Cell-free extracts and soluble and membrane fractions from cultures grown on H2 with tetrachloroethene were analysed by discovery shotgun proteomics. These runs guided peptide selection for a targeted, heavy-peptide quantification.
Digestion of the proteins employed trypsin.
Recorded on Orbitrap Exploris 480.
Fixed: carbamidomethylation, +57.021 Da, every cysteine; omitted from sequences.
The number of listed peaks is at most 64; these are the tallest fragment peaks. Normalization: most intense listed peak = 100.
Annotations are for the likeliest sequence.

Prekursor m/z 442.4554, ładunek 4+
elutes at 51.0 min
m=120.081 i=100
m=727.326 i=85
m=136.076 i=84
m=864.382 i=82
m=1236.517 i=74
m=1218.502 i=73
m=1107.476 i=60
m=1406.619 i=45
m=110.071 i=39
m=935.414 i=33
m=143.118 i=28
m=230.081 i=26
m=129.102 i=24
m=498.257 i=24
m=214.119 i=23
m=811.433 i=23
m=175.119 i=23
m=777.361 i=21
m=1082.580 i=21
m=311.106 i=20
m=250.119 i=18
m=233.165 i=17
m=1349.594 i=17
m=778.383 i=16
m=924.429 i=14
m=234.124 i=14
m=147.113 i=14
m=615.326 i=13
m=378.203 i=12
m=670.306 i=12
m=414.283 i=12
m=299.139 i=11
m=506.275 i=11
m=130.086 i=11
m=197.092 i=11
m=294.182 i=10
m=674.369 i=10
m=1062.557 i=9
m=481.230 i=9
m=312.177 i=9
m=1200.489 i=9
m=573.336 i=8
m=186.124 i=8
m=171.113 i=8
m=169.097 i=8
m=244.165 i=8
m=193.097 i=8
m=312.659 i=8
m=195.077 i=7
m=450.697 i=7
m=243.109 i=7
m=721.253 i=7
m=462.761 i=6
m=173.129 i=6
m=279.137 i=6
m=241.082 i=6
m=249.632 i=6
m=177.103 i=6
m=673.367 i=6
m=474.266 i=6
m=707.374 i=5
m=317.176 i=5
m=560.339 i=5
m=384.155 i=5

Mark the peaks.
175.119 = y1, 312.177 = y2, 498.257 = y3, 249.632 = y3^2, 670.306 = y5, 727.326 = y6, 864.382 = y7, 935.414 = y8, 1107.476 = y10, 1236.517 = y11, 1349.594 = y12, 1406.619 = y13, 214.119 = b2, 481.230 = y3-17, 1218.502 = y11-18, 197.092 = b2-17, 186.124 = a2, 143.118 = internal-GI-28, 171.113 = internal-GI, 110.071 = immonium H, 120.081 = immonium F

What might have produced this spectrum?
VNFGIEGDAHGGDWHR (prob. 0.99)

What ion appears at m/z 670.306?
m/z 670.306 is assigned as y5, that is, the last 5 residues (GDWHR), charge 1+.

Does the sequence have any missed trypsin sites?
There are none.

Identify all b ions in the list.
b2.

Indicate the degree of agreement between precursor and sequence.
The theoretical value, m/z 442.4553, yields a relative error of +0.2 ppm.